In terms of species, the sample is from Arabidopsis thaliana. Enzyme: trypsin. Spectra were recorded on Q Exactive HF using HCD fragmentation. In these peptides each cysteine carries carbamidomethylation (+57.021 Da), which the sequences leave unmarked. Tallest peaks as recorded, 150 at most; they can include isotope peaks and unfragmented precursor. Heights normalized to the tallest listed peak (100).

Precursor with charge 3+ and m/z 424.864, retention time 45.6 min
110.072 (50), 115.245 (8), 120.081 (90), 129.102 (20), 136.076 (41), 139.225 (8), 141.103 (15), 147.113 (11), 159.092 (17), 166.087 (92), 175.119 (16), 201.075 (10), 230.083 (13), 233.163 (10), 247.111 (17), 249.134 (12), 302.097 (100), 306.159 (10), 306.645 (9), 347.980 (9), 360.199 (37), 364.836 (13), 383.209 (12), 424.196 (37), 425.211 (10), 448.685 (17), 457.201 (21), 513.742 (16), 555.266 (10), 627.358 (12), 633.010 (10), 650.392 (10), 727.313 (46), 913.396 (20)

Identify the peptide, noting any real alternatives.
VM(ox)IWDDHQGR (99%)

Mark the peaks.
110.072 -> imm(H), 159.092 -> imm(W), 175.119 -> y1, 247.111 -> b2, 249.134 -> y4++, 306.645 -> y5++, 360.199 -> b3, 448.685 -> y7-NH3++, 457.201 -> b7++, 513.742 -> y8++, 727.313 -> y6, 913.396 -> b7

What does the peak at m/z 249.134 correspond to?
The ion observed at m/z 249.134 is y4++. It represents the last 4 residues (HQGR), charge 2+.

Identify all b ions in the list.
b2, b3 and b7.

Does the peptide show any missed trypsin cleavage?
None present.